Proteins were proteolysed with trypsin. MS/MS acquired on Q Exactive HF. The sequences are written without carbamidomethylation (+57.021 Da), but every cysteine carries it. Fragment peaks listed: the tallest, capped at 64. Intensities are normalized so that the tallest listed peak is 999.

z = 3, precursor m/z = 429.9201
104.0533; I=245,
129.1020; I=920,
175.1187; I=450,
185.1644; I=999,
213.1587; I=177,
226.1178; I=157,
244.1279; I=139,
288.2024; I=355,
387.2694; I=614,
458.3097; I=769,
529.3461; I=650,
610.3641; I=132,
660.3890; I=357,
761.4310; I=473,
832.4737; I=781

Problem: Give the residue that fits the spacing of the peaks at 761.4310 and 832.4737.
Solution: The match is alanine (A): gap 71.0427, residue mass 71.0371.

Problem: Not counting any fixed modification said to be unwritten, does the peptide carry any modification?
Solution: None.

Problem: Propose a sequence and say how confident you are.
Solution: VIDKATMAAVIR
Reliability: 0.99

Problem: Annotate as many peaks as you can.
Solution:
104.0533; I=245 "immonium M",
129.1020; I=920 "unassigned",
175.1187; I=450 "y1",
185.1644; I=999 "a2",
213.1587; I=177 "b2",
226.1178; I=157 "unassigned",
244.1279; I=139 "int(DK)",
288.2024; I=355 "y2",
387.2694; I=614 "y3",
458.3097; I=769 "y4",
529.3461; I=650 "y5",
610.3641; I=132 "b6-H2O",
660.3890; I=357 "y6",
761.4310; I=473 "y7",
832.4737; I=781 "y8"

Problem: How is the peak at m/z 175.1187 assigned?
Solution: The ion y1 accounts for m/z 175.1187: the last residue (R), charge 1+.

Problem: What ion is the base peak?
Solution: You are looking at a2 at m/z 185.1644, which corresponds to the first 2 residues (VI), charge 1+, minus CO.

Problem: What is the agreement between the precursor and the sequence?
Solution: Calculated m/z: 429.9200; error: +0.3 ppm.